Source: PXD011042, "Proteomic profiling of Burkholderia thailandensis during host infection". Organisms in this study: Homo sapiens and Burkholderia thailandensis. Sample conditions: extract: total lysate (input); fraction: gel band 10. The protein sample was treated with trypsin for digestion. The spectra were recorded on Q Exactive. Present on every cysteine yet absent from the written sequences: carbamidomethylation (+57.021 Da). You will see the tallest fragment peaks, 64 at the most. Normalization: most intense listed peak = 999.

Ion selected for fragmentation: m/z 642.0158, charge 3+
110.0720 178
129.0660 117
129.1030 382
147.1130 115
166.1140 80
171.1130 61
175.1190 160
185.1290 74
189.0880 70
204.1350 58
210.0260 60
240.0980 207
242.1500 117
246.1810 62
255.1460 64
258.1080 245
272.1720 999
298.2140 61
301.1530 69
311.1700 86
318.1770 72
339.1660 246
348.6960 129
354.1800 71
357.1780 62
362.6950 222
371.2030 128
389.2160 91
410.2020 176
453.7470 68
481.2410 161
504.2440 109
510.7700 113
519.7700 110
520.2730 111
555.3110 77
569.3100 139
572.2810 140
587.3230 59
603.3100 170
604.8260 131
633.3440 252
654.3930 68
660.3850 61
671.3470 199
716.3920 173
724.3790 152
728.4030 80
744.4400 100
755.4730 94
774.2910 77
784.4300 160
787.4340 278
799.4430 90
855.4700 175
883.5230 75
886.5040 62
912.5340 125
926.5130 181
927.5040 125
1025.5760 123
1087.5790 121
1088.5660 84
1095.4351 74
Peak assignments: 110.0720 immonium H, 129.1030 y1-H2O, 147.1130 y1, 204.1350 y2, 301.1530 y3-NH3, 318.1770 y3, 354.1800 b6-NH3++, 362.6950 b6++, 371.2030 y4-H2O, 389.2160 y4, 453.7470 b8-H2O++, 504.2440 y5, 510.7700 b9-H2O++, 519.7700 b9++, 520.2730 b9++ iso1, 569.3100 b10++, 587.3230 b5, 603.3100 y6, 604.8260 b11++, 660.3850 b6-CH4SO, 716.3920 y7, 724.3790 b6, 787.4340 y8, 886.5040 y9, 1087.5790 y11
Putative peptide: KTM(+15.99)PLHISNVALVDANGK
Confidence in the match: 0.98
Molecular formula: C83H142N24O26S | Calculated monoisotopic mass: 1923.0248 Da | Intensity explained: 37% | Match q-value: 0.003 | Source protein: Large ribosomal subunit protein uL24 (rplX, Q2SU38) | Position in protein: 59-76 | Species: Burkholderia thailandensis | Observed mass: 1923.026 Da | Order not fixed by the main ion series: K1-L5, S8-N9